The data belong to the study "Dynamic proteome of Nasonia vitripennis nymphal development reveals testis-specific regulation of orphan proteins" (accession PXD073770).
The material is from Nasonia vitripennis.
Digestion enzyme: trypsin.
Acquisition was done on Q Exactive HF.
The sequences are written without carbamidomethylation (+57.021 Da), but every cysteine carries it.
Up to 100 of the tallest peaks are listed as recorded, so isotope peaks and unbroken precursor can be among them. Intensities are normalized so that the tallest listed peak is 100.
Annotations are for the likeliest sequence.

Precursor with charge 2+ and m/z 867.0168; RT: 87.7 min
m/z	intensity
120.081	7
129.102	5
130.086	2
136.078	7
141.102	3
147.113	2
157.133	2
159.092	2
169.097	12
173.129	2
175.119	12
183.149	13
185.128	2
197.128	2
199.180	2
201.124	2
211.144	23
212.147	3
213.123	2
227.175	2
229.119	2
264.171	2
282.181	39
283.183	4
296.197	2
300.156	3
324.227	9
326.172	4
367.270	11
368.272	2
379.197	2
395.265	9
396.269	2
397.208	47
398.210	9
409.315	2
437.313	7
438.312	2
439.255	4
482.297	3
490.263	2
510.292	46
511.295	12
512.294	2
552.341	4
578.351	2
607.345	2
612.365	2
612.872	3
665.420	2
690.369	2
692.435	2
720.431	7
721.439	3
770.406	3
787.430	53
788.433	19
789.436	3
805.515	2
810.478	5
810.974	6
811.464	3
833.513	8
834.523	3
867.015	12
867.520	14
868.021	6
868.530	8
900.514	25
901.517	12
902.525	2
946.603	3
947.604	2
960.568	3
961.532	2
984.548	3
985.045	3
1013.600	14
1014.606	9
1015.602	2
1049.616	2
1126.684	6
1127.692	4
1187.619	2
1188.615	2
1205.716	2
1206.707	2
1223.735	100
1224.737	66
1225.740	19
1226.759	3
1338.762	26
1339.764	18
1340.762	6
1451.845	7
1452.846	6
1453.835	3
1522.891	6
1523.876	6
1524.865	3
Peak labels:
y1 +R: 175.119
y4 +TVD: 490.263
y7 +PSL: 787.430
y8 +L: 900.514
y9 +L: 1013.600
y10 +L: 1126.684
y11 +P: 1223.735
y12 +D: 1338.762
y13 +L: 1451.845
y14 +A: 1522.891
y15^2 +P: 810.478
b2 +LP: 211.144
b3 +A: 282.181
b4 +L: 395.265
b5 +D: 510.292
b6 +P: 607.345
b7 +L: 720.431
b8 +L: 833.513
b9 +L: 946.603
y7-NH3: 770.406
y11-H2O: 1205.716
b3-H2O: 264.171
a2: 183.149
a4: 367.270
a5: 482.297
a7: 692.435
a8: 805.515
precursor^2: 867.015
int. PA-CO: 141.102
int. AL-CO: 157.133
int. PA: 169.097
int. SL-CO: 173.129
int. AL: 185.128
int. LL-CO: 199.180
int. SL: 201.124
int. LL: 227.175
int. LD: 229.119
int. ALD: 300.156
int. PLL: 324.227
int. LDP: 326.172
int. PALD: 397.208
int. PLLL: 437.313
int. LDPL: 439.255
b2 iso1: 212.147
b3 iso1: 283.183
a4 iso1: 368.272
b4 iso1: 396.269
int. PALD iso1: 398.210
int. PLLL iso1: 438.312
b5 iso1: 511.295
b5 iso2: 512.294
b7 iso1: 721.439
y7 iso1: 788.433
y7 iso2: 789.436
y15^2 iso1: 810.974
b8 iso1: 834.523
precursor^2 iso1: 867.520
precursor^2 iso2: 868.021
precursor^2 iso3: 868.530
y8 iso1: 901.517
y8 iso2: 902.525
b9 iso1: 947.604
y9 iso1: 1014.606
y9 iso2: 1015.602
y10 iso1: 1127.692
y11 iso1: 1224.737
y11 iso2: 1225.740
y12 iso1: 1339.764
y12 iso2: 1340.762
y13 iso1: 1452.846
Peptide call: LPALDPLLLPSLTVDR, 0.99
PTMs: none
Elemental formula: C80H137N19O23
Calculated monoisotopic mass: 1732.0135 Da
Error: +3.2 ppm
Bonds covered: 11 of 15
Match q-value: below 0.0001
Species: Nasonia vitripennis
Stretches of unproven order: P10-L12, T13-D15